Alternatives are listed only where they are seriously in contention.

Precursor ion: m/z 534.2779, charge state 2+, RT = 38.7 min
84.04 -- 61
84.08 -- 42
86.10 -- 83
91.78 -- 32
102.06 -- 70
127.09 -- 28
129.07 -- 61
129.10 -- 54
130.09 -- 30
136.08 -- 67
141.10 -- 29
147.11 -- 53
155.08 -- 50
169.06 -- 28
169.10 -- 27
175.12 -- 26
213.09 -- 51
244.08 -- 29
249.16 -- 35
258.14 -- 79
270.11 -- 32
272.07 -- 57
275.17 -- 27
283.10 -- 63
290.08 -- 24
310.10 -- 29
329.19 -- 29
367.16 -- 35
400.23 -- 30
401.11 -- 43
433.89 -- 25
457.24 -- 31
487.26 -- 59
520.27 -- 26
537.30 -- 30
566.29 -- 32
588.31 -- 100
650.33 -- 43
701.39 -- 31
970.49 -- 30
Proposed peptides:
1. PGPDLTSAPGR (prob. 99%)
PTMs: none
Molecular formula: C45H74N14O16
Share of listed intensity explained: 33%
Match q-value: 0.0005
Protein's organism: Mus musculus
Neutral mass: 1066.541 Da
Order not fixed by the main ion series: P3-D4, P9-G10
Explained peaks:
84.04 -- 61 (unknown)
84.08 -- 42 (unknown)
86.10 -- 83 (Imm-L/I)
91.78 -- 32 (unknown)
102.06 -- 70 (unknown)
127.09 -- 28 (a2+)
129.07 -- 61 (unknown)
129.10 -- 54 (unknown)
130.09 -- 30 (unknown)
136.08 -- 67 (unknown)
141.10 -- 29 (unknown)
147.11 -- 53 (unknown)
155.08 -- 50 (b2+)
169.06 -- 28 (unknown)
169.10 -- 27 (unknown)
175.12 -- 26 (y1+)
213.09 -- 51 (unknown)
244.08 -- 29 (unknown)
249.16 -- 35 (unknown)
258.14 -- 79 (unknown)
270.11 -- 32 (int GPD)
272.07 -- 57 (unknown)
275.17 -- 27 (unknown)
283.10 -- 63 (unknown)
290.08 -- 24 (unknown)
310.10 -- 29 (unknown)
329.19 -- 29 (y3+)
367.16 -- 35 (b4+)
400.23 -- 30 (y4+)
401.11 -- 43 (unknown)
433.89 -- 25 (unknown)
457.24 -- 31 (y9++)
487.26 -- 59 (y5+)
520.27 -- 26 (unknown)
537.30 -- 30 (unknown)
566.29 -- 32 (unknown)
588.31 -- 100 (y6+)
650.33 -- 43 (unknown)
701.39 -- 31 (y7+)
970.49 -- 30 (y10+)

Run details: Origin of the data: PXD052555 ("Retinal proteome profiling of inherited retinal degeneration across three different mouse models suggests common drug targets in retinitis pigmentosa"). The analysed material came from Mus musculus. Retinal proteomes of inherited retinal degeneration mouse models were compared with age- and sex-matched wild-type mice to find shared disease pathways and possible drug targets in retinitis pigmentosa. This set holds the rd10 cohort reared in darkness to postnatal day 28, then moved to cyclic light and sampled at postnatal day 38, with 6 rd10 and 6 wild-type retinas analysed by data-dependent acquisition. Frozen retinas ground in liquid nitrogen, lysed in SDC buffer, reduced with TCEP, alkylated with chloroacetamide, digested with Lys-C and trypsin, desalted on C18; label-free DDA LC-MS/MS on Q Exactive, MaxQuant/MaxLFQ quantification. The sample: material: retina; genotype: Pde6b rd10 homozygous; health: retinitis pigmentosa model; time: postnatal day 38; setting: dark rearing to postnatal day 28, then cyclic light rearing for 9 days; sex: female. Proteins were digested with trypsin. The fragmentation method was HCD, and the measurements were made on Q Exactive.